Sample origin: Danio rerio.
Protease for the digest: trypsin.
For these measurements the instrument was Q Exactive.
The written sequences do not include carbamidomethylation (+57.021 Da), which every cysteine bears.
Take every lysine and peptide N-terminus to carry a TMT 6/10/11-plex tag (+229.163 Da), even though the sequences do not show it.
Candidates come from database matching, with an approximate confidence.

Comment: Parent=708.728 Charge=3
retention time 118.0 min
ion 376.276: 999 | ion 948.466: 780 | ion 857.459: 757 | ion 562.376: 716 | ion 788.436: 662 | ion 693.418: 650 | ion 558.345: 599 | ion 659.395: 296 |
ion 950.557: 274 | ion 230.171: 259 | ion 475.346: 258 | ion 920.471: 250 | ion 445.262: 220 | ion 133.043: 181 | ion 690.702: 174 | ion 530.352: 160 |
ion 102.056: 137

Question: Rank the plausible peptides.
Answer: GTGLTECILSGIMSVK, secure, 99%

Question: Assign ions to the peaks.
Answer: 376.276: y(1), 948.466: b(7), 562.376: y(3), 788.436: b(6), 693.418: y(4), 558.345: b(4), 659.395: b(5), 950.557: y(7), 230.171: cleaved tag, 475.346: y(2), 920.471: a(7), 445.262: b(3), 133.043: immonium C(cam), 530.352: a(4), 102.056: immonium E

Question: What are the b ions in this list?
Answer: b3, b4, b5, b6 and b7.

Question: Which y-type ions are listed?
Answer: y1, y2, y3, y4 and y7.

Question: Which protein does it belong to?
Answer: Rab GDP dissociation inhibitor (gdi2, Q7ZVL9), residues 11 to 26.